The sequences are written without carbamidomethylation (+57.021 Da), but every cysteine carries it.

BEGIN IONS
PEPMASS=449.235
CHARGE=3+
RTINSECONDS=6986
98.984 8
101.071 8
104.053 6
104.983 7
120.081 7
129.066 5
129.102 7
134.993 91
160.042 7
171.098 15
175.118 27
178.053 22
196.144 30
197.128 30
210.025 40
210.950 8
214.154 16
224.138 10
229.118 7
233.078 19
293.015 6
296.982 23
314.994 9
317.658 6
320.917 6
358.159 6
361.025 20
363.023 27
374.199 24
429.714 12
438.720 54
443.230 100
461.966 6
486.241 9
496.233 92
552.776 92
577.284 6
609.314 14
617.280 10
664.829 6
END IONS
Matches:
- QLLDELMGRDR	confident
Mods: none
Calculated mass: 1344.6820 Da
Share of listed intensity explained: 56%
Bonds covered: 7 of 10
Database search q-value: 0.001
Measured neutral mass: 1344.683 Da
Cleavage: one end was not made by the enzyme
Explained peaks: y1 +R (175.118) | y5++ (317.658) | y6++ +L (374.199) | y7++ +E (438.720) | y8++ +D (496.233) | y9++ +L (552.776) | y10++ +L (609.314) | y4-NH3 (486.241) | y5-NH3 (617.280) | y7-H2O++ (429.714) | b2-H2O (224.138) | b10-H2O++ (577.284) | a1 (101.071) | a2 (214.154) | precursor-H2O+++ (443.230) | internal LD (229.118) | internal LDE (358.159) | imm M (104.053)

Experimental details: Species listed for the study: Homo sapiens and Mus musculus. enzyme=trypsin. Instrument: Q Exactive.